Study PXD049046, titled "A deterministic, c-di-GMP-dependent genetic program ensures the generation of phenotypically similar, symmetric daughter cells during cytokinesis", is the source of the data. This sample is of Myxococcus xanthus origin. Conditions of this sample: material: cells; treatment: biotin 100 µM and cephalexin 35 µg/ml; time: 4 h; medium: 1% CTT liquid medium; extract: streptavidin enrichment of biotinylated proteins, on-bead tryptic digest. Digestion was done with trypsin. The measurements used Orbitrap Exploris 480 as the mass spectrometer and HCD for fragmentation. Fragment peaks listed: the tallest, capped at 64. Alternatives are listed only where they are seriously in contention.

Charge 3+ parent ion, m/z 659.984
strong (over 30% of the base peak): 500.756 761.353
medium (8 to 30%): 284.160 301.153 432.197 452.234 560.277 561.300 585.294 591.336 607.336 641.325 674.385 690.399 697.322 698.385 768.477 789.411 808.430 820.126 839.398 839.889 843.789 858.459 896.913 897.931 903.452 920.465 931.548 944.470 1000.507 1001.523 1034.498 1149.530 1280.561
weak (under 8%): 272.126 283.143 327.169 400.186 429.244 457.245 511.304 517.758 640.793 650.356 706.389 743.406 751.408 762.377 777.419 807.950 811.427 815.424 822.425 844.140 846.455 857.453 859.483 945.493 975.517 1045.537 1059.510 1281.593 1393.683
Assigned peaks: internal-DGV at 272.13; b3-H2O at 283.14; b3 at 301.15; a5 at 429.24; b5 at 457.25; y8++ at 517.76; y4 at 561.30; b7 at 585.29; y10++ at 640.79; y5 at 674.39; y11++ at 697.32; b8 at 698.39; y13++ at 761.35; y6 at 789.41; b9-H2O at 811.43; y15++ at 839.40; y16++ at 896.91; y7 at 920.47; y8 at 1034.50; y9 at 1149.53; y10 at 1280.56
Shortlist:
1. GKDGVGAIMDNMDLEREK, 0.99
PTMs: none | Chemical formula: C80H136N24O30S2 | Bond coverage: 11 of 17 | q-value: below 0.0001 | Protein's organism: Myxococcus xanthus | Measured neutral mass: 1976.930 Da